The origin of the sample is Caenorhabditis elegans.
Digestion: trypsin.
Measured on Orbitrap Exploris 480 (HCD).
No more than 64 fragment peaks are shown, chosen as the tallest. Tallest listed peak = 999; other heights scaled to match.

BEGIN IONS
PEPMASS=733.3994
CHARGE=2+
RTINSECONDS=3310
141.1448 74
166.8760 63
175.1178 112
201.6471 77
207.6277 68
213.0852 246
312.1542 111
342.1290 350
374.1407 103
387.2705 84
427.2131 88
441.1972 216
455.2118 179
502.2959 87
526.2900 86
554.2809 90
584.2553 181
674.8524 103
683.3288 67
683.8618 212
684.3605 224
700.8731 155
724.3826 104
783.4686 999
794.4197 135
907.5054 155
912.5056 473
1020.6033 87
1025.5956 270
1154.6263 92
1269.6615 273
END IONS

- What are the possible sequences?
  1) VPDEIEPLADVLR (prob. 99%)

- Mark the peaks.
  {"y1": 175.12, "y3": 387.27, "y4": 502.30, "y7": 783.47, "y8": 912.51, "y9": 1025.60, "y10": 1154.63, "y11": 1269.66, "y12^2": 683.86, "b3": 312.15, "b4": 441.20, "b5": 554.28, "b6": 683.33, "y12-H2O^2": 674.85, "prec-H2O^2": 724.38, "internal PD": 213.09, "internal PDE": 342.13, "internal PDEI": 455.21, "internal PDEIE": 584.26, "y12^2 isotope": 684.36}

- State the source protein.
  Disease resistance R13L4/SHOC-2-like LRR domain-containing protein (CELE_ZK546.2, Q23526), residues 276 to 288.

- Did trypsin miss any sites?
  There are none.